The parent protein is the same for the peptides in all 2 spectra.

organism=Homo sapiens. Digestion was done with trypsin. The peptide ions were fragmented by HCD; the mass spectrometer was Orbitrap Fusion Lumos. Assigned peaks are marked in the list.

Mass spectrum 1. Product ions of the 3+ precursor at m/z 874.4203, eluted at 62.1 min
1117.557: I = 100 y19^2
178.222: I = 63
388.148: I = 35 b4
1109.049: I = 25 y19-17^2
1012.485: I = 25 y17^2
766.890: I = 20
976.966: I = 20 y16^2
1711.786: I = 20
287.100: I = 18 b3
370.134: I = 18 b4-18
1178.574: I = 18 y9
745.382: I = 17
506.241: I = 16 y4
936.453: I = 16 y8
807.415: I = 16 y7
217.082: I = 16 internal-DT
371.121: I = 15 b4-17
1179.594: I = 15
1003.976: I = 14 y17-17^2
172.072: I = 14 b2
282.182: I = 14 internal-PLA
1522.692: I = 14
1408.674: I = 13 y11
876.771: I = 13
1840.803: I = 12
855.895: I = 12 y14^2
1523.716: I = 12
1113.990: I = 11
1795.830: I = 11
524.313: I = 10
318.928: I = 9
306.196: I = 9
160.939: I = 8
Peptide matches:
1) GNDTPLALESTNTEK(+114.04)ETSLEETK, probability 99%

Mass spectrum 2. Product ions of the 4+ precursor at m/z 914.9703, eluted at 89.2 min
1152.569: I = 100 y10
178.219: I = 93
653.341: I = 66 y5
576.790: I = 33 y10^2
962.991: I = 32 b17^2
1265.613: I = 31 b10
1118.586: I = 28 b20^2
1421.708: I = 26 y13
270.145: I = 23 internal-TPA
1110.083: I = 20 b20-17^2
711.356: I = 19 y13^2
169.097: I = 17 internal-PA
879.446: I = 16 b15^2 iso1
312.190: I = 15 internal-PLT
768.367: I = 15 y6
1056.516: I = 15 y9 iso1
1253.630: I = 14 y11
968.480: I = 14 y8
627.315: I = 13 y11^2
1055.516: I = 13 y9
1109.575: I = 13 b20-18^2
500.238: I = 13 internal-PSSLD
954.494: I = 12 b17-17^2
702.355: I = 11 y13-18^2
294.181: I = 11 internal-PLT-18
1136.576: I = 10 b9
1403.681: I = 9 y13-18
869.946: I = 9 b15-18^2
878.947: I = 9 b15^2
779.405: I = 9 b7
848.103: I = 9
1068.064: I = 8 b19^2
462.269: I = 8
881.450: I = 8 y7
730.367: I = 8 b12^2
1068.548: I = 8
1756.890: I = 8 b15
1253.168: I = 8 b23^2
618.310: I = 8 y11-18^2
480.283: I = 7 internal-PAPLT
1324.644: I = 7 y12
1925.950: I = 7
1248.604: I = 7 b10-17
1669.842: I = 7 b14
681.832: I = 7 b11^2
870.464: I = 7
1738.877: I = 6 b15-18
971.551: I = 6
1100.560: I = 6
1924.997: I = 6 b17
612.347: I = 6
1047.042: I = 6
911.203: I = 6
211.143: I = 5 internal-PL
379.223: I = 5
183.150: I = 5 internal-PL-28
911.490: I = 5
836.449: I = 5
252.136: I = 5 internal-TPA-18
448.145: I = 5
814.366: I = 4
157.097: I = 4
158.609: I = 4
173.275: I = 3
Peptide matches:
1) ESQLAHIK(+114.04)DEPPPLSPAPLTPATPSSLDPFFSR, probability 99%

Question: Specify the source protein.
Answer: E3 ubiquitin-protein ligase HUWE1 (HUWE1, Q7Z6Z7).